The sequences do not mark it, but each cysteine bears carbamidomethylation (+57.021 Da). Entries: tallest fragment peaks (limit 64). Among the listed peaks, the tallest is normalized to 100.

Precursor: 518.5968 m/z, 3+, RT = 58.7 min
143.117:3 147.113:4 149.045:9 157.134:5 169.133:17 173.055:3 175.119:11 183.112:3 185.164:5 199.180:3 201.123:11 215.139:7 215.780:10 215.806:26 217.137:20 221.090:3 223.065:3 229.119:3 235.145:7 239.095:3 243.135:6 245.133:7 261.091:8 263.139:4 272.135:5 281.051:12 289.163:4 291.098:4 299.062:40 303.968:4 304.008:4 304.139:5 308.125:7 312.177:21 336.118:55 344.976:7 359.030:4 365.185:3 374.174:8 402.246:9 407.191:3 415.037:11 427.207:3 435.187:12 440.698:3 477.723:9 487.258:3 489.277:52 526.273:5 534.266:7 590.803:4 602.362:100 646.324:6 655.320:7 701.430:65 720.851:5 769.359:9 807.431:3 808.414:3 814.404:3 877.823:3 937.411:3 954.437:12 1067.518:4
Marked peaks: 175.119 = y1 | 312.177 = y2 | 427.207 = y3 | 526.273 = y4 | 655.320 = y5 | 769.359 = y6 | 954.437 = y8 | 477.723 = y8(2+) | 1067.518 = y9 | 534.266 = y9(2+) | 590.803 = y10(2+) | 720.851 = y12(2+) | 245.133 = b2 | 374.174 = b3 | 487.258 = b4 | 440.698 = y7-NH3(2+) | 937.411 = y8-NH3 | 646.324 = y11-H2O(2+) | 217.137 = a2
Plausible peptides:
1) IMELLGQNEVDHR [near certain]
Formula: C65H108N20O22S
Calculated monoisotopic mass: 1552.7668 Da
Share of listed intensity explained: 21%
From protein: Uridine-cytidine kinase 1 (UCK1, Q0P5A4)
Position in protein: 43-55
Order not shown by the fragments: G6-Q7

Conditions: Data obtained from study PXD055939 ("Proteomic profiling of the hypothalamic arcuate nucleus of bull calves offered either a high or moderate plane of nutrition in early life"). The biological material was derived from Bos taurus. Sample conditions: material: hypothalamic arcuate nucleus. Proteolytic enzyme: trypsin. Note that the data were acquired on Q Exactive HF with HCD fragmentation.